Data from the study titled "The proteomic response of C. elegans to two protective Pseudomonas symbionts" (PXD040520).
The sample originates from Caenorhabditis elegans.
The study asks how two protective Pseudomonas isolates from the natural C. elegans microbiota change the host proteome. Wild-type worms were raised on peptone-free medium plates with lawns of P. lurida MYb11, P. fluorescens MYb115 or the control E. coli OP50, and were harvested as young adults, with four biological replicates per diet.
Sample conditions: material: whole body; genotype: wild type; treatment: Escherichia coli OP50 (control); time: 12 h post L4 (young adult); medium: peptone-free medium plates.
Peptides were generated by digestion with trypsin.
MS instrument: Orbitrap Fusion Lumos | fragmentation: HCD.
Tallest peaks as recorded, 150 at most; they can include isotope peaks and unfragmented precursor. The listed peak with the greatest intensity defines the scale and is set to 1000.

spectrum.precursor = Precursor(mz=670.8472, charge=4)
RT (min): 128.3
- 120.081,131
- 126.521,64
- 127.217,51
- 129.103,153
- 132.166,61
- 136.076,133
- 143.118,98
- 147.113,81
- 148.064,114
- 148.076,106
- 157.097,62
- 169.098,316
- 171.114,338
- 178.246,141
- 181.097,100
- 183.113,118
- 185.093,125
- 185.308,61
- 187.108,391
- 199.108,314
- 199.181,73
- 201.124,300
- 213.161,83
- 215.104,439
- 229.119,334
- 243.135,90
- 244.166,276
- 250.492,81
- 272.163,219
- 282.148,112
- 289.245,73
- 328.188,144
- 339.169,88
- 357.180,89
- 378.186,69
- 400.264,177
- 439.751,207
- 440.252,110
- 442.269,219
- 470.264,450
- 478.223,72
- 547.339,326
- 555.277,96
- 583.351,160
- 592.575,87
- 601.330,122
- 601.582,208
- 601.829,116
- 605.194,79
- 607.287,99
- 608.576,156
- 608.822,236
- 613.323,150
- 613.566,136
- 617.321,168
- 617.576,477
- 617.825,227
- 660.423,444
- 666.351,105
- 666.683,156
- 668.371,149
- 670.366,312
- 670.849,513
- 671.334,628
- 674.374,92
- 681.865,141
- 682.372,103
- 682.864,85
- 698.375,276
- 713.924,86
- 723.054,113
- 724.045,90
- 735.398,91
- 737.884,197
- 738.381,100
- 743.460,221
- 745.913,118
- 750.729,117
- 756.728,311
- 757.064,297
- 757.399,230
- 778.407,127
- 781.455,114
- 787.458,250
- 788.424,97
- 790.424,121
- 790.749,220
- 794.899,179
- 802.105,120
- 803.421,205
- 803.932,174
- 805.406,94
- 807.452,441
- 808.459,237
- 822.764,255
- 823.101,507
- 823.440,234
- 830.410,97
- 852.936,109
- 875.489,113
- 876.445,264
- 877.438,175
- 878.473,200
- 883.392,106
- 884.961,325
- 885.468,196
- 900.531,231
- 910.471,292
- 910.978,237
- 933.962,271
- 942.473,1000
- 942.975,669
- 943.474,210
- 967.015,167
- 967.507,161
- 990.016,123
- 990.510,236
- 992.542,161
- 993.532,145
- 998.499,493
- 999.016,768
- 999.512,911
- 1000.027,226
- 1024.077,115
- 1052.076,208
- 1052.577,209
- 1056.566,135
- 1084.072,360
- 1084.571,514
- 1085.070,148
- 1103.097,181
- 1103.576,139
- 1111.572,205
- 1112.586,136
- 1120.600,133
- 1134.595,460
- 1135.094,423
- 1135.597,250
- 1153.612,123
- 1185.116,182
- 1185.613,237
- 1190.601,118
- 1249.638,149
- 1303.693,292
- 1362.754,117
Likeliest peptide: VDPTTGLIDYDKLEQNAM[+15.9949]LFRPK, probability 0.99
Monoisotopic mass: 2679.3578 Da; Intensity explained: 65%; Bonds covered: 20 of 22; From protein: Serine hydroxymethyltransferase (mel-32, P50432); Species: Caenorhabditis elegans; Precursor neutral mass: 2679.360 Da; Order taken from the database: V1-D2, G6-L7
Matched peaks: y15 2+ (942.473); y16 2+ 13C (999.512); y16 2+ (999.016); y15 2+ 13C (942.975); y18 2+ 13C (1084.571); prec 4+ (670.849); y21 3+ 13C (823.101); y21 4+ 13C (617.576); y19 2+ (1134.595); internal PTTGL (470.264); y5 (660.423); y6 (807.452); b2 (215.104); y19 2+ 13C (1135.094); a2 (187.108); y18 2+ (1084.072); internal GL (171.114); internal ID (229.119); y4 (547.339); y14 2+ (884.961); internal PT (199.108); y19 3+ (756.728); internal ID-CO (201.124); y19 3+ 13C (757.064); y15-CH4SO 2+ (910.471); y2 (244.166); y15-NH3 2+ (933.962); y14-NH3 2+ (876.445); y21 3+ (822.764); y19 2+ 13C2 (1135.597); y6 13C (808.459); y20 2+ 13C (1185.613); y15-CH4SO 2+ 13C (910.978); y16-NH3 2+ (990.510); y21 3+ 13C2 (823.440); y19 3+ 13C2 (757.399); y21 4+ 13C2 (617.825); y6-CH4SO (743.460); internal TGL (272.163); y15 2+ 13C2 (943.474); y18-CH4SO 2+ 13C (1052.577); y18-CH4SO 2+ (1052.076); y7 2+ (439.751); y13 2+ (803.421); y14 2+ 13C (885.468); y20 2+ (1185.116); y3 (400.264); y21 4+ (617.321); y16-CH4SO 2+ (967.015); y8 (992.542); internal PTTGLI (583.351); y16 3+ 13C (666.683); y1-H2O (129.103); y10 (1249.638); y18 2+ 13C2 (1085.070); y11 2+ (681.865); y9-NH3 (1103.576); Y immonium (136.076); y9 (1120.600); F immonium (120.081); y16-H2O 2+ (990.016); y20 3+ (790.424); y12 2+ (745.913); y18 3+ (723.054); y7 2+ 13C (440.252); y16 3+ (666.351); y11 2+ 13C (682.372); internal PT-H2O (181.097); internal GL-CO (143.118); internal LE (243.135); internal PTTG (357.180); y1 (147.113)